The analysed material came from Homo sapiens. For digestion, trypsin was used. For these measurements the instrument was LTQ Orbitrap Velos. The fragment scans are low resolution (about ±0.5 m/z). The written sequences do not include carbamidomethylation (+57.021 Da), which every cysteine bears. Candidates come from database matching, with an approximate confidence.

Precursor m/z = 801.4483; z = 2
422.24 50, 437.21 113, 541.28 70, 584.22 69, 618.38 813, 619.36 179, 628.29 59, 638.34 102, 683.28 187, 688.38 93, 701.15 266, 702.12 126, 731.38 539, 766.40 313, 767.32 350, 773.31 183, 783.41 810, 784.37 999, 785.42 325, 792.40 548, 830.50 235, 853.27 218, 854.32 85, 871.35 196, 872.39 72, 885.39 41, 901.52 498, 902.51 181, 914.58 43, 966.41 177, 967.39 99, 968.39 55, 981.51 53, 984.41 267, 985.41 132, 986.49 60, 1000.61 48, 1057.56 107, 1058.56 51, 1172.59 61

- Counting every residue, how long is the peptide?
  15 residues long.

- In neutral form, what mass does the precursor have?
  Evaluating 2 × (m/z − 1.00728) gives 1600.882 Da.

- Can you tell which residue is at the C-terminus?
  Arginine (R)

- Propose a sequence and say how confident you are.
  EQTADGVAVIPVLQR(+6.02), almost certain, 99%

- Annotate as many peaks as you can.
  422.24 y3
584.22 b6-H2O
618.38 y5
619.36 y5 isotope
683.28 b7-H2O
701.15 b7
702.12 b7 isotope
731.38 y6
792.40 parent-H2O 2+
830.50 y7
853.27 b9-H2O
871.35 b9
872.39 b9 isotope
901.52 y8
902.51 y8 isotope
966.41 b10-H2O
984.41 b10
985.41 b10 isotope
1000.61 y9
1057.56 y10
1058.56 y10 isotope
1172.59 y11

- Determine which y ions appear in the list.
  y3, y5, y6, y7, y8, y9, y10 and y11.

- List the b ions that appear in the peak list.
  b7, b9 and b10.

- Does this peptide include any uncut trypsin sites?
  None present.

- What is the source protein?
  ADP-sugar pyrophosphatase (NUDT5, Q9UKK9), residues 56 to 70.